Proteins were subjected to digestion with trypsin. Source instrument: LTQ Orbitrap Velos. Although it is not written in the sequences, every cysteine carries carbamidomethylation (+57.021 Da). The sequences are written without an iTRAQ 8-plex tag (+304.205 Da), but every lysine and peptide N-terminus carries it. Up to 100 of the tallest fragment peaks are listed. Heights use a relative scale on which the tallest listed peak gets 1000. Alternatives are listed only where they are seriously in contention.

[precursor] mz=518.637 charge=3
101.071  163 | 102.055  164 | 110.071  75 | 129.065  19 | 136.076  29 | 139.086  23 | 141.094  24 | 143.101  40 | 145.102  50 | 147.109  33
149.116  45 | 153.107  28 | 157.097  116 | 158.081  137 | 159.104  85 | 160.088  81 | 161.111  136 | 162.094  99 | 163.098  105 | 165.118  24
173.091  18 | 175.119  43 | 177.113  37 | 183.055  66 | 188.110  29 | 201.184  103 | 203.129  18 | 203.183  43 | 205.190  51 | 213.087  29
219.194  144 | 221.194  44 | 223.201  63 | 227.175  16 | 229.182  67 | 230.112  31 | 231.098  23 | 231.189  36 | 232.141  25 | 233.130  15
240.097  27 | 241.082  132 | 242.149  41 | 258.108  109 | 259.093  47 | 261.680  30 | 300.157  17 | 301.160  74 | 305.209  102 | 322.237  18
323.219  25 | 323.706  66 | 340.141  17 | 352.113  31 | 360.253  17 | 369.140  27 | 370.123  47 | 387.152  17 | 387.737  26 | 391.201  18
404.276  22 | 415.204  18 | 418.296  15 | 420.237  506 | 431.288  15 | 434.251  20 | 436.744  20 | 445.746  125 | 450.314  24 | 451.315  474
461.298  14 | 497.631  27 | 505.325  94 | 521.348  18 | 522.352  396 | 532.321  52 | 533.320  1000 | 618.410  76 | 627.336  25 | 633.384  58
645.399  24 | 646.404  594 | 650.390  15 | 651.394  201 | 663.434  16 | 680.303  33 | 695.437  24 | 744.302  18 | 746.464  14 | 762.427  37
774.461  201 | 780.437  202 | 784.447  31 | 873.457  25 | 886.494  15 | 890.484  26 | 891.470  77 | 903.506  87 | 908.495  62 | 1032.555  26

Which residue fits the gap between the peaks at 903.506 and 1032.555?
The observed gap, 129.049, agrees with the residue mass of glutamine (Q) with deamidation, 129.043.

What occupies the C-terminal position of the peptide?
K, lysine.

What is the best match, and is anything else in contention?
DLIQEQ(+0.98)AK, probability 0.99

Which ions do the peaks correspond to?
y1	451.315
y2	522.352
y2++	261.680
y3	651.394
y4	780.437
y5	908.495
b1	420.237
b2	533.320
b3	646.404
b4	774.461
b5	903.506
b6	1032.555
y3-H2O	633.384
y4-H2O	762.427
y5-H2O	890.484
y5-NH3	891.470
y5-H2O++	445.746
a2	505.325
a3	618.410
a4	746.464
internal LI	227.175
internal QE-CO	230.112
internal EQ(+0.98)-CO	231.098
internal QE-H2O	240.097
internal EQ(+0.98)-H2O	241.082
internal IQ	242.149
internal QE	258.108
internal EQ(+0.98)	259.093
internal QEQ(+0.98)-H2O	369.140
internal QEQ(+0.98)	387.152
imm(Q)	101.071
imm(E)	102.055
cleaved tag	305.209

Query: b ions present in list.
b1, b2, b3, b4, b5 and b6.

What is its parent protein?
UDP-glucose 6-dehydrogenase (PTTT1_LOCUS43523, A0A8J9SGH1), residues 326 to 333.

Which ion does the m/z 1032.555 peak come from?
The annotation at m/z 1032.555 is b6, which stands for the first 6 residues (DLIQEQ), charge 1+.